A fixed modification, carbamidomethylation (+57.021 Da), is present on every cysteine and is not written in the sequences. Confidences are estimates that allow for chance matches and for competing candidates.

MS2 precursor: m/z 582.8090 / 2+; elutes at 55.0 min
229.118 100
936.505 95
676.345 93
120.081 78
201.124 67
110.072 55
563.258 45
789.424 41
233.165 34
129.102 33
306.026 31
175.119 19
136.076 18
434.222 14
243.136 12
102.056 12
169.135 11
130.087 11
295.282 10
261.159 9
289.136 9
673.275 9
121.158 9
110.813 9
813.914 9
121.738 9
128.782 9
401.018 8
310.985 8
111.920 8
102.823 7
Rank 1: VEFILEQMR (prob. 99%)
Modifications: none | Molecular formula: C52H85N13O15S | Error: +2.2 ppm | Cleavages seen: 6 of 8 | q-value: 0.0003 | Protein: 26S proteasome non-ATPase regulatory subunit 12 (PSMD12, O00232) | Species: Homo sapiens
Annotation:
- b2, 229.118
- y7, 936.505
- y5, 676.345
- immonium F, 120.081
- a2, 201.124
- y4, 563.258
- y6, 789.424
- FI-CO internal, 233.165
- y1, 175.119
- y3, 434.222
- LE internal, 243.136
- immonium E, 102.056
- FI internal, 261.159
- y2-NH3, 289.136

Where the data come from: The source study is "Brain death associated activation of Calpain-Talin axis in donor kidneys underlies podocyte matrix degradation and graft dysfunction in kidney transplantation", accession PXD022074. Source species: Homo sapiens. Sample details: run type: fraction series; material: kidney cortex biopsy, pooled; fraction: gel slice 13. Protease used: trypsin. Acquired on Q Exactive HF.